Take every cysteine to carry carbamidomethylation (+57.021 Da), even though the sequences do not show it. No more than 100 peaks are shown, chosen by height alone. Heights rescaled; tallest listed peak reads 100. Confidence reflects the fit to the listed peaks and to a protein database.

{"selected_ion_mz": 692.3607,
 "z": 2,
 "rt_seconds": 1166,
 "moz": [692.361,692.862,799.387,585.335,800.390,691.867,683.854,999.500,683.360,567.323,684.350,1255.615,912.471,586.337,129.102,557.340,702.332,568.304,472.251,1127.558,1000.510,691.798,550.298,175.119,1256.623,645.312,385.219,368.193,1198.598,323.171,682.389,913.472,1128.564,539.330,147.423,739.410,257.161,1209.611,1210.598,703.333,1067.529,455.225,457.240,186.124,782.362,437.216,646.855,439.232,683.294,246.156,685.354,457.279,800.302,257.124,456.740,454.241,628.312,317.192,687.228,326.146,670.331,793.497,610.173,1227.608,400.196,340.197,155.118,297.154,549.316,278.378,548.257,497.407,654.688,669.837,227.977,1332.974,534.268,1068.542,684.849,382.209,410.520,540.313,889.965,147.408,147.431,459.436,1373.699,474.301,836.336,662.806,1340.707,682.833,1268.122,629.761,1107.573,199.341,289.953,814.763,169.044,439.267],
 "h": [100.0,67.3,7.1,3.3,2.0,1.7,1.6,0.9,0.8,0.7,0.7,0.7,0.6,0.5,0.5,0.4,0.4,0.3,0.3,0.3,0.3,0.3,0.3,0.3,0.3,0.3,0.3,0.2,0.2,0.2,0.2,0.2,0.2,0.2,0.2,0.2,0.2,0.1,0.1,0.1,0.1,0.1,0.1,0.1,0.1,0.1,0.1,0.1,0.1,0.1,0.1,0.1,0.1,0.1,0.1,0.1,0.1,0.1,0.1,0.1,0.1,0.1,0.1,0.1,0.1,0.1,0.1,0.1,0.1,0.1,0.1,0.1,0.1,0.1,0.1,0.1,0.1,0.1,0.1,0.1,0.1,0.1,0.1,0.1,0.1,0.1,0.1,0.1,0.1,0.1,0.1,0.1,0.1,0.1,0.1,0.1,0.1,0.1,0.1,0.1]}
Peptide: KGAQSLPGPCAAAR
Chance of being right: 99%
Modifications: only the fixed ones
Molecular formula: C57H98N20O18S
Calculated monoisotopic mass: 1382.7089 Da
Intensity explained: 97%
Bonds covered: 12 of 13
Stretches of unproven order: C10-A11
Peak annotations: prec^2 at 692.36; prec^2 13C at 692.86; y8 at 799.39; b6 at 585.34; y8 13C at 800.39; prec-17^2 at 683.85; y10 at 999.50; prec-18^2 at 683.36; b6-18 at 567.32; prec-17^2 13C at 684.35; y13 at 1255.62; y9 at 912.47; b6 13C at 586.34; a6 at 557.34; y7 at 702.33; b6-17 at 568.30; b5 at 472.25; y11 at 1127.56; y10 13C at 1000.51; y1 at 175.12; y13 13C at 1256.62; y6 at 645.31; b4 at 385.22; b4-17 at 368.19; y12 at 1198.60; b7 at 682.39; y9 13C at 913.47; y11 13C at 1128.56; b8 at 739.41; b3 at 257.16; b13 at 1209.61; y7 13C at 703.33; b11 at 1067.53; b5-17 at 455.23; b2 at 186.12; y8-17 at 782.36; y2 at 246.16; prec-17^2 13C3 at 685.35; int. GAQ at 257.12; y9^2 at 456.74; b5-18 at 454.24; y13^2 at 628.31; y3 at 317.19; y8^2 at 400.20; y5 at 548.26; b11^2 at 534.27; b11 13C at 1068.54; prec-17^2 13C2 at 684.85

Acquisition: Conditions of this sample: run type: standard. The data were collected using HCD fragmentation. These are synthetic peptides, not a digest.